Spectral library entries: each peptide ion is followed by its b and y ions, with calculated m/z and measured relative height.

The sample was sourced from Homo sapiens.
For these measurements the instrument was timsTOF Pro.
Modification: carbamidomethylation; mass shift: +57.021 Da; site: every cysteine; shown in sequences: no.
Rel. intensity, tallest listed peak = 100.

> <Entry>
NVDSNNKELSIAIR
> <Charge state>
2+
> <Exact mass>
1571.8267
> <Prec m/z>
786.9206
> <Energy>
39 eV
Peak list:
214.119;45 = b2+
288.203;17 = y2+
329.146;41 = b3+
359.240;82 = y3+
416.178;43 = b4+
472.324;39 = y4+
530.221;50 = b5+
559.356;100 = y5+
644.263;27 = b6+
672.440;46 = y6+
772.358;23 = b7+
801.483;37 = y7+
901.401;17 = b8+
929.578;31 = y8+
1014.485;8 = b9+
1043.621;18 = y9+
1101.517;17 = b10+
1157.664;29 = y10+
1214.601;30 = b11+
1244.696;8 = y11+
1359.723;25 = y12+
END

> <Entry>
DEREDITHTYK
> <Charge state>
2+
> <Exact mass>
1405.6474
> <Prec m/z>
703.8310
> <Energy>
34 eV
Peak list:
310.176;34 = y2+
401.178;32 = b3+
411.224;66 = y3+
530.221;34 = b4+
548.283;35 = y4+
645.247;100 = b5+
649.330;45 = y5+
758.332;48 = b6+
762.414;36 = y6+
859.379;44 = b7+
877.441;43 = y7+
996.438;34 = b8+
1097.486;8 = b9+
END

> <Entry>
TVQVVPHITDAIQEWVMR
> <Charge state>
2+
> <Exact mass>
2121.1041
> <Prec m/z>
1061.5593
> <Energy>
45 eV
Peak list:
201.123;23 = b2+
306.159;5 = y2+
329.182;62 = b3+
405.228;23 = y3+
428.250;100 = b4+
527.319;44 = b5+
591.307;18 = y4+
624.372;20 = b6+
720.350;34 = y5+
761.430;17 = b7+
848.408;5 = y6+
961.492;27 = y7+
975.562;5 = b9+
1032.530;18 = y8+
1090.589;10 = b10+
1248.604;20 = y10+
1402.769;12 = b13+
1595.800;6 = y13+
END

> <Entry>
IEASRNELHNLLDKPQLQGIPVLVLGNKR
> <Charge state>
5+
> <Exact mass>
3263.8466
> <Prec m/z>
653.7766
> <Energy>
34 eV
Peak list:
243.134;40 = b2+
294.185;19 = y5++
303.214;24 = y2+
343.719;31 = y6++
400.261;69 = y7++
400.698;69 = b7++
417.257;36 = y3+
449.795;65 = y8++
474.278;65 = y4+
498.322;44 = y9++
525.770;25 = b9++
557.304;30 = b5+
582.791;65 = b10++
587.362;100 = y5+
639.333;56 = b11++
671.347;19 = b6+
686.431;46 = y6+
695.875;17 = b12++
753.389;72 = b13++
799.515;37 = y7+
800.390;26 = b7+
817.436;12 = b14++
865.963;31 = b15++
898.583;23 = y8+
913.474;19 = b8+
929.992;12 = b16++
986.534;40 = b17++
994.604;15 = y18++
995.636;12 = y9+
1050.563;15 = b18++
1079.074;36 = b19++
1135.616;6 = b20++
1290.219;14 = b23++
1390.744;15 = b12+
1505.771;13 = b13+
1633.866;25 = b14+
END

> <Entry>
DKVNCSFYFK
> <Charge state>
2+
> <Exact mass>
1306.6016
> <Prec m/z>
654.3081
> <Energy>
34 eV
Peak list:
244.129;49 = b2+
294.181;68 = y2+
343.198;100 = b3+
457.241;60 = b4+
457.245;54 = y3+
604.313;58 = y4+
617.271;12 = b5+
691.345;24 = y5+
704.303;10 = b6+
851.372;31 = b7+
851.376;43 = y6+
965.419;60 = y7+
1014.435;21 = b8+
1064.487;57 = y8+
1161.503;29 = b9+
END